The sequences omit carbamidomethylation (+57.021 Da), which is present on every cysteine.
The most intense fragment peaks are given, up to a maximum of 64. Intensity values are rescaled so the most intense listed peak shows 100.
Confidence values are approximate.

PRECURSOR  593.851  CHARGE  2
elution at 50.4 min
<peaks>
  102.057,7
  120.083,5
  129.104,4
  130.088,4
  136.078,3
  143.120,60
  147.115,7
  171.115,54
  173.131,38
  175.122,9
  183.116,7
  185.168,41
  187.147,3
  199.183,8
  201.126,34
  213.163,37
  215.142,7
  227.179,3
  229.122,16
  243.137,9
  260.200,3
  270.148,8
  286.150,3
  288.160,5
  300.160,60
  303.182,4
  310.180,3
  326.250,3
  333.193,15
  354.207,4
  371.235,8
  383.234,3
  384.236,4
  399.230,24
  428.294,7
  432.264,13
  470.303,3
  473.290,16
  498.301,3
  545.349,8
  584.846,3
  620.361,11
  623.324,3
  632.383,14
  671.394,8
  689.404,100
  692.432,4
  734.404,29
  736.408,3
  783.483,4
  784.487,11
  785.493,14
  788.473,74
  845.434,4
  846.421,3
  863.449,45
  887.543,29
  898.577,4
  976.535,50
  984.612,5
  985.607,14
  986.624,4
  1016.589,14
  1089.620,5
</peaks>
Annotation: y1 (175.122); y3 (333.193); y4 (432.264); y5 (545.349); y6 (632.383); y7 (689.404); y8 (788.473); y9 (887.543); y10 (1016.589); b2 (171.115); b3 (300.160); b4 (399.230); b5 (498.301); y7-H2O (671.394); a2 (143.120); a4 (371.235); a5 (470.303); prec-H2O++ (584.846); int(SL-CO) (173.131); int(SL-H2O) (183.116); int(LV-CO) (185.168); int(SL) (201.126); int(LV) (213.163); int(IE-CO) (215.142); int(EV) (229.122); int(IE) (243.137); imm(E) (102.057)
Possible sequences:
* GIEVVGSLVGTR | very high, 99%
Modifications: none | Molecular formula: C51H91N15O17 | Calculated monoisotopic mass: 1185.6717 Da | Bonds covered: 9 of 11 | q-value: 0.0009 | Observed mass: 1185.687 Da | Order not fixed by the main ion series: G1-I2, G10-T11

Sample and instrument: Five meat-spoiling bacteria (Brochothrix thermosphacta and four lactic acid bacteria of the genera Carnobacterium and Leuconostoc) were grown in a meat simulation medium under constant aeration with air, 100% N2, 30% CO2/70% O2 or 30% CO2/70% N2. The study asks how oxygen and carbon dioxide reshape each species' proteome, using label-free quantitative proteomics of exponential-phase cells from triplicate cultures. Sample details: material: bacterial cells; medium: meat simulation medium; time: exponential growth phase. Digestion was done with trypsin. Note that the data were acquired on Q Exactive HF-X with HCD fragmentation.